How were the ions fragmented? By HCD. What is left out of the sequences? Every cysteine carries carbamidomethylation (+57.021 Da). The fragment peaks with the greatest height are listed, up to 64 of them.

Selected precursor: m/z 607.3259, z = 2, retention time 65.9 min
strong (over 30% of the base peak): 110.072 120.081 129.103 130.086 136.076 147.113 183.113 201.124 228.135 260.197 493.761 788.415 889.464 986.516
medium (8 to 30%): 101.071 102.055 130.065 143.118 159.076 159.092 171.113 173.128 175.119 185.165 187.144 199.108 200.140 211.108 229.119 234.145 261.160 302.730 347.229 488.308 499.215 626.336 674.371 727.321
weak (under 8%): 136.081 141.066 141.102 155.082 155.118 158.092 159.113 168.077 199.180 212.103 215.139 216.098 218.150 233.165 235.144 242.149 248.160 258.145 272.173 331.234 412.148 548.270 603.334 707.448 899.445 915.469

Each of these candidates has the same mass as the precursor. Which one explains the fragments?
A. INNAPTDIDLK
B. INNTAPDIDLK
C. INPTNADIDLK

(C)
Matches (b and y ions) = 7 for A, 7 for B and 10 for C.

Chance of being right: 99%
Marked peaks: y1-H2O = 129.10 | y1-NH3 = 130.09 | y1 = 147.11 | internal PT-CO = 171.11 | internal PT = 199.11 | a2 = 200.14 | internal DI-CO = 201.12 | b2-NH3 = 211.11 | internal NP = 212.10 | internal TN = 216.10 | b2 = 228.14 | internal DI = 229.12 | y2 = 260.20 | y4 = 488.31 | y9^2+ = 493.76 | internal PTNAD = 499.22 | y5 = 603.33 | y6 = 674.37 | y7 = 788.42 | y8 = 889.46 | y9 = 986.52